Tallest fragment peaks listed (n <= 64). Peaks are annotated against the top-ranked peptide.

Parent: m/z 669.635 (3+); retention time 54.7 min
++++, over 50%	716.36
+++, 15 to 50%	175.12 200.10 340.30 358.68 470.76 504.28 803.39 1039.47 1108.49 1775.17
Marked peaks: 175.12 [y1 +R], 504.28 [y4 +TEV], 716.36 [y6 +PD], 358.68 [y6 2+], 803.39 [y7 +S], 1108.49 [y10 +SSM], 200.10 [b2 +AQ]
Best match: AQSSAMHSVSSMSPDTEVR - high
Mods: none
Formula: C79H131N25O32S2
Matched intensity: 73%
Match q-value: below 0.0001
Protein's organism: Mus musculus
Measured neutral mass: 2005.883 Da
Order taken from the database: A1-Q2, S3-V9, S10-M12, P14-D15, T16-V18

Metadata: The sample was taken from Mus musculus. Proteins were cut into peptides with trypsin. Recorded with HCD fragmentation (instrument: Orbitrap Exploris 480).